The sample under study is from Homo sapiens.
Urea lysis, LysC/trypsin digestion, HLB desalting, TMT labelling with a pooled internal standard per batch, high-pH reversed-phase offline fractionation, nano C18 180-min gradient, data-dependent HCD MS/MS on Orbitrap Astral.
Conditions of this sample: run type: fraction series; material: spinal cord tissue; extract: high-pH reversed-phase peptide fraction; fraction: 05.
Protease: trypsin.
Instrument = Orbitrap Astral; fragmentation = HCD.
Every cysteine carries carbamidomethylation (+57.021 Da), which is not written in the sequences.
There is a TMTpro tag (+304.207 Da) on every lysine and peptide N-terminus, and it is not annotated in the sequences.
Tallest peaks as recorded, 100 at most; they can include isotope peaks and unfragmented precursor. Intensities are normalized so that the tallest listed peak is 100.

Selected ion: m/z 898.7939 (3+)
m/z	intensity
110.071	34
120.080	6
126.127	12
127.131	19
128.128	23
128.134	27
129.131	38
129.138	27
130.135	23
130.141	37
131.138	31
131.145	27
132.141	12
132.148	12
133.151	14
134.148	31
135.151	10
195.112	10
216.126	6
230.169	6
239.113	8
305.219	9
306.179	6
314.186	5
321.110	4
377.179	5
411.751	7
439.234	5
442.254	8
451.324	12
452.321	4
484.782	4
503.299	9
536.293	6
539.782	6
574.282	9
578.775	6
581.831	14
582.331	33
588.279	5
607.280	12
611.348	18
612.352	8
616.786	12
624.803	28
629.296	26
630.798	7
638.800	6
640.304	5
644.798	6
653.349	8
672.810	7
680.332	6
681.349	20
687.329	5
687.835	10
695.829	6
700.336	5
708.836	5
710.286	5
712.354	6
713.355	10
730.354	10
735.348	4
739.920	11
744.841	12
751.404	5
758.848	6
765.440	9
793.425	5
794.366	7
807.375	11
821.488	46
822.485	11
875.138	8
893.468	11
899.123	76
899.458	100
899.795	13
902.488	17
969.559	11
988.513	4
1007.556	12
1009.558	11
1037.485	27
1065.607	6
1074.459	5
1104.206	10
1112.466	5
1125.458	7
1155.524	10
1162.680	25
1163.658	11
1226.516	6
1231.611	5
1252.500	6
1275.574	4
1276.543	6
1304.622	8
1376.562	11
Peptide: SQCLEDHTWAPPFPICK (confident, 99%)
Mods: only the fixed ones; Calculated monoisotopic mass: 2693.3591 Da; Intensity explained: 45%; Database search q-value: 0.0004; From protein: C4b-binding protein beta chain (C4BPB, P20851); Residues: 119-135; Precursor neutral mass: 2693.360 Da
Interpreted peaks:
m/z 110.071: imm H
m/z 120.080: imm F
m/z 126.127: reporter
m/z 127.131: reporter
m/z 128.128: reporter
m/z 128.134: reporter
m/z 129.131: reporter
m/z 129.138: reporter
m/z 130.135: reporter
m/z 130.141: reporter
m/z 131.138: reporter
m/z 131.145: reporter
m/z 132.141: reporter
m/z 132.148: reporter
m/z 133.151: reporter
m/z 134.148: reporter
m/z 135.151: reporter
m/z 306.179: y2²⁺
m/z 439.234: int PPFP
m/z 451.324: y1
m/z 484.782: y5²⁺
m/z 578.775: b7-H2O²⁺
m/z 581.831: y7²⁺
m/z 611.348: y2
m/z 612.352: y2 isotope
m/z 629.296: b8-H2O²⁺
m/z 680.332: b3
m/z 793.425: b4
m/z 821.488: y4
m/z 822.485: y4 isotope
m/z 1037.485: b6
m/z 1065.607: y6
m/z 1162.680: y7
m/z 1275.574: b8